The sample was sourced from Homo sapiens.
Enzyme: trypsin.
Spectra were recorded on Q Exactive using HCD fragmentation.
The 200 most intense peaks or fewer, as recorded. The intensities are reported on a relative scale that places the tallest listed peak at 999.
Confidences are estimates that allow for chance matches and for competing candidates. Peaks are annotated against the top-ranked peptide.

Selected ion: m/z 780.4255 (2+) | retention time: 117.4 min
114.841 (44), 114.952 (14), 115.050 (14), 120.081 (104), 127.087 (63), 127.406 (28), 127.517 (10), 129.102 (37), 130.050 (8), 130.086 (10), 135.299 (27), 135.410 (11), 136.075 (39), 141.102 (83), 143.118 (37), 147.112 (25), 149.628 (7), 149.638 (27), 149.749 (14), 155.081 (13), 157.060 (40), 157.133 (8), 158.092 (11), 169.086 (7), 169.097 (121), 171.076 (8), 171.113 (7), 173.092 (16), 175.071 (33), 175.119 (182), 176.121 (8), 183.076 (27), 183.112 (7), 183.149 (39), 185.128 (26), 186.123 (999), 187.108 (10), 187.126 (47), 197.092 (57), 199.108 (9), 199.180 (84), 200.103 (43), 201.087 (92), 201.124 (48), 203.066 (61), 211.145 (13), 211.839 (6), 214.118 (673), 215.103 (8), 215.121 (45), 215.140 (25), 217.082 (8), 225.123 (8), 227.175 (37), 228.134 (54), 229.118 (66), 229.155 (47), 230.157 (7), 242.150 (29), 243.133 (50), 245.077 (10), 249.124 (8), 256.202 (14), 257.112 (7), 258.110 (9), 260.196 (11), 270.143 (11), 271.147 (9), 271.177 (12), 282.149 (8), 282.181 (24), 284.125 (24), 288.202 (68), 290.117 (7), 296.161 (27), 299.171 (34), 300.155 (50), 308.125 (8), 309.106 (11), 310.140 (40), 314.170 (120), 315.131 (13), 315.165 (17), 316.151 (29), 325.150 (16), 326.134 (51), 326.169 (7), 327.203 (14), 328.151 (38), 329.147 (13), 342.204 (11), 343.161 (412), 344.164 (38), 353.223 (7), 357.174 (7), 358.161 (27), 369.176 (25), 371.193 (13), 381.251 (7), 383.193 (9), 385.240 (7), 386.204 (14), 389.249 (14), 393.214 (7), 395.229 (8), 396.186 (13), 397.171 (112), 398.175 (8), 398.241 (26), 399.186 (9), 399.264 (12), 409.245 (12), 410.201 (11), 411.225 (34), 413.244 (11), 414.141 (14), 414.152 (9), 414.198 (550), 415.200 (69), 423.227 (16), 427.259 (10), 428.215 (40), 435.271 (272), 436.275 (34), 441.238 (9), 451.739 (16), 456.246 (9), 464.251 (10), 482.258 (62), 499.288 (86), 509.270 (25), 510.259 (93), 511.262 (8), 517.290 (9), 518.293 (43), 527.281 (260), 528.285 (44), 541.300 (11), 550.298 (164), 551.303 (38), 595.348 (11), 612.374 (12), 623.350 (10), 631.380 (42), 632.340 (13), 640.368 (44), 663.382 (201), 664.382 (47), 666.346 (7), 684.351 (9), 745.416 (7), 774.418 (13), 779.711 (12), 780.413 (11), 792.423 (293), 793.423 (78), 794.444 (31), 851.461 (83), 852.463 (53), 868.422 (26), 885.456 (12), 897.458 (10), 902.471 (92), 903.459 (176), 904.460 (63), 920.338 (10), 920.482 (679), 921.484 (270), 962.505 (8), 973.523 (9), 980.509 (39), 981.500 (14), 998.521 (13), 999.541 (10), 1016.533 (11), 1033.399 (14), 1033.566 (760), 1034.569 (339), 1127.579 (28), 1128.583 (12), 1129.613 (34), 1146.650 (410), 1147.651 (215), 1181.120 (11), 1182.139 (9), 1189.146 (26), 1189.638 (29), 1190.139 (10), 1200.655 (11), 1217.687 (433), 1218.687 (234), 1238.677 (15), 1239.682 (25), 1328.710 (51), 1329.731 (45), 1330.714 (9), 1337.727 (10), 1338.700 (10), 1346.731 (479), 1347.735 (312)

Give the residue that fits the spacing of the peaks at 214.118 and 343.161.
Measured gap 129.043 versus residue mass 129.043: a match to glutamate (E).

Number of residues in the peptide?
Peptide length = 13 residues.

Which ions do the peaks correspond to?
175.12 is y1 +R, 288.20 is y2 +L, 435.27 is y3 +F, 550.30 is y4 +D, 663.38 is y5 +I, 792.42 is y6 +E, 920.48 is y7 +Q, 1033.57 is y8 +I, 517.29 is y8^2, 1146.65 is y9 +L, 1217.69 is y10 +A, 1346.73 is y11 +E, 214.12 is b2 +NV, 343.16 is b3 +E, 414.20 is b4 +A, 527.28 is b5 +L, 640.37 is b6 +I, 897.46 is b8 +QE, 158.09 is y1-NH3, 271.18 is y2-NH3, 774.42 is y6-H2O, 902.47 is y7-H2O, 903.46 is y7-NH3, 451.74 is y7-H2O^2, 1016.53 is y8-NH3, 1129.61 is y9-NH3, 1200.66 is y10-NH3, 1328.71 is y11-H2O, 197.09 is b2-NH3, 325.15 is b3-H2O, 326.13 is b3-NH3, 396.19 is b4-H2O, 397.17 is b4-NH3, 509.27 is b5-H2O, 510.26 is b5-NH3, 186.12 is a2, 315.17 is a3, 386.20 is a4, 499.29 is a5, 612.37 is a6, 157.13 is internal AL-CO, 173.09 is internal EA-CO, 183.08 is internal EA-H2O, 185.13 is internal AL, 199.18 is internal LI-CO, 201.09 is internal EA, 201.12 is internal VE-CO, 215.14 is internal EI-CO, 225.12 is internal EI-H2O, 227.18 is internal LI, 229.12 is internal VE, 242.15 is internal IQ, 243.13 is internal EI, 258.11 is internal QE, 296.16 is internal EAL-H2O, 300.16 is internal VEA, 314.17 is internal EAL, 358.16 is internal EID, 371.19 is internal IQE, 120.08 is imm F, 176.12 is y1+i, 187.13 is a2+i, 215.12 is b2+i, 344.16 is b3+i, 398.18 is b4-NH3+i, 415.20 is b4+i, 436.28 is y3+i, 511.26 is b5-NH3+i, 528.29 is b5+i, 551.30 is y4+i, 664.38 is y5+i, 793.42 is y6+i, 904.46 is y7-NH3+i, 921.48 is y7+i, 1034.57 is y8+i, 1147.65 is y9+i, 1218.69 is y10+i, 1347.74 is y11+i

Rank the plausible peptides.
- NVEALIQEIDFLR	near certain, 99%

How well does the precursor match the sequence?
The calculated m/z comes out at 780.4250, for an error of +0.6 ppm.

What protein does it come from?
Keratin, type II cuticular Hb3 (KRT83, P78385), residues 233 to 245 (other genes whose proteins hold it: 2).